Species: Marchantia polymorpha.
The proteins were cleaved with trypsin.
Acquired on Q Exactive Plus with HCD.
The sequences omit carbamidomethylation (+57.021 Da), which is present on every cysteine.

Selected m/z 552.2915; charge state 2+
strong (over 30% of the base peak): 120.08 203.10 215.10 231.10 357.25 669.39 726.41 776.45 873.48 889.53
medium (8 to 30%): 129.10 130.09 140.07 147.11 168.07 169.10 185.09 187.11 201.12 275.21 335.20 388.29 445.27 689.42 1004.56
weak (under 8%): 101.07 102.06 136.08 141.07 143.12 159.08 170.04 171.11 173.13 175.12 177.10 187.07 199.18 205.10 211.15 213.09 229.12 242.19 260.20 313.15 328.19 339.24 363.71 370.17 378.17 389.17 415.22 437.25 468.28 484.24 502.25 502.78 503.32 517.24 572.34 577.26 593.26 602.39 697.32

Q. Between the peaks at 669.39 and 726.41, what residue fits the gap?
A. Between the peaks lies a gap of 57.02, matching glycine (G), for which the residue mass is 57.02.

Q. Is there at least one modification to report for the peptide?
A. No, there is none to report.

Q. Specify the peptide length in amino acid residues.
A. It contains 10 residues.

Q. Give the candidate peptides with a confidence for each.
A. TEFGPSQPLK
Match confidence: 99%

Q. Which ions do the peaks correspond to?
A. 101.07 (Q immonium); 102.06 (E immonium); 120.08 (F immonium); 129.10 (y1-H2O); 130.09 (y1-NH3); 147.11 (y1); 177.10 (internal-FG-CO); 185.09 (internal-PS); 203.10 (a2); 205.10 (internal-FG); 211.15 (internal-PL); 213.09 (b2-H2O); 231.10 (b2); 242.19 (y2-H2O); 260.20 (y2); 313.15 (internal-PSQ); 335.20 (y6++); 339.24 (y3-H2O); 357.25 (y3); 363.71 (y7++); 370.17 (internal-GPSQ); 378.17 (b3); 437.25 (y8++); 468.28 (y4-NH3); 572.34 (y5); 669.39 (y6); 726.41 (y7); 873.48 (y8)
Likely co-fragmented peptide: VDISSVDLKK [z=2] - 215.10 (b2); 275.21 (y2); 328.19 (b3); 388.29 (y3); 415.22 (b4); 502.25 (b5); 602.39 (y5); 689.42 (y6); 776.45 (y7); 889.53 (y8); 1004.56 (y9)